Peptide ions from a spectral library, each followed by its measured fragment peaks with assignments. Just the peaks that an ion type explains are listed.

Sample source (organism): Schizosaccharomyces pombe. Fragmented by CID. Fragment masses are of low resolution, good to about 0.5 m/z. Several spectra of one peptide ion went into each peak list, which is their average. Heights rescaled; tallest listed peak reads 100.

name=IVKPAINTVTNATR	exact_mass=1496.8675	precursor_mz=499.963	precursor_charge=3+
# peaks
185.2 (8) (a2)
213.2 (10) (b2)
276.3 (5) (y2)
341.3 (5) (b3)
347.3 (5) (y3)
410.3 (17) (b8-H2O++ or a4)
419.3 (12) (b8++)
438.4 (5) (b4)
459.8 (31) (b9-H2O++)
461.2 (23) (y4)
468.8 (24) (b9++)
562.3 (100) (y5)
563.3 (15) (y5 isotope)
579.5 (10) (y11++)
622.4 (9) (b6)
634.6 (61) (y12-H2O++)
643.3 (40) (y12++)
661.5 (13) (y6)
736.4 (6) (b7)
762.4 (5) (y7)
837.6 (6) (b8)
Match probability: 0.99

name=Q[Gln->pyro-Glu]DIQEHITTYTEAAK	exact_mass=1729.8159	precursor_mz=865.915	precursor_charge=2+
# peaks
289.2 (8) (y3)
519.3 (14) (y5)
568.0 (11) (y10++)
648.3 (6) (b11-H2O++)
706.3 (18) (a6)
716.2 (7) (b6-H2O)
734.2 (76) (b6)
744.0 (9) (y13-H2O++)
753.1 (51) (y13++)
783.3 (19) (y7)
830.2 (13) (b7-NH3)
847.3 (100) (b7)
848.4 (69) (b7 isotope)
856.9 (35) (parent-H2O++)
884.5 (77) (y8)
885.5 (28) (y8 isotope)
930.4 (8) (b8-H2O)
948.5 (19) (b8)
997.5 (54) (y9)
998.4 (19) (y9 isotope)
1049.4 (10) (b9)
1134.5 (51) (y10)
1135.5 (28) (y10 isotope)
1263.5 (19) (y11)
1264.5 (11) (y11 isotope)
1295.7 (7) (b11-H2O)
1424.6 (9) (b12-H2O)
1513.7 (14) (b13)
1584.6 (19) (b14)
Match probability: 0.99

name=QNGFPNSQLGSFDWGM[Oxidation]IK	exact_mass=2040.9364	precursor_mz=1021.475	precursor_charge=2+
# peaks
464.3 (9) (y4)
650.4 (41) (y5)
651.3 (13) (y5 isotope)
728.4 (12) (b7-NH3)
765.5 (23) (y6)
798.6 (81) (y14++)
872.2 (15) (y15++)
900.6 (10) (y16++)
912.5 (26) (y7)
913.6 (15) (y7 isotope)
968.5 (10) (b9-H2O)
969.5 (36) (b9-NH3)
970.6 (15) (b9-NH3 isotope)
986.6 (16) (b9)
1056.5 (100) (y9)
1057.5 (44) (y9 isotope)
1169.6 (59) (y10)
1170.6 (27) (y10 isotope)
1280.6 (9) (y11-NH3)
1297.6 (10) (y11)
1384.6 (24) (y12)
1385.7 (12) (y12 isotope)
1392.6 (21) (b13)
1393.7 (8) (b13 isotope)
1578.7 (8) (b14)
1595.6 (83) (y14)
1596.7 (63) (y14 isotope)
Match probability: 0.99

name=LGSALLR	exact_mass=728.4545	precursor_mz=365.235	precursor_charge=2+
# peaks
171.1 (3) (b2)
271.2 (12) (y2-NH3 or y5-H2O++)
288.2 (3) (y2)
356.2 (100) (parent-H2O++)
401.3 (4) (y3)
472.3 (2) (y4)
559.3 (11) (y5)
616.3 (4) (y6)
Match probability: 0.99

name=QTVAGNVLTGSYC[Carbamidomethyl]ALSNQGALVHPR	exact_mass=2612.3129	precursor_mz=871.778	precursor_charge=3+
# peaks
272.1 (8) (y2)
409.3 (16) (y3)
508.3 (6) (y4)
553.3 (4) (b6-H2O)
554.4 (5) (b6-NH3)
621.4 (6) (y5)
652.3 (10) (b7-H2O)
653.4 (37) (b7-NH3)
654.4 (7) (b7-NH3 isotope)
749.5 (9) (y7)
750.4 (4) (y7 isotope)
765.5 (9) (b8-H2O)
793.5 (5) (y14++)
837.1 (11) (y15++)
860.2 (96) (b17-H2O++)
916.1 (50) (y17++)
952.7 (5) (b19-H2O++)
963.7 (5) (y18-H2O++)
972.7 (100) (y18++)
1022.3 (32) (y19++)
1078.8 (16) (y10)
1107.8 (50) (y21++)
1143.3 (39) (y22++)
1162.8 (32) (b23-H2O++)
1192.9 (43) (y23++)
Match probability: 0.99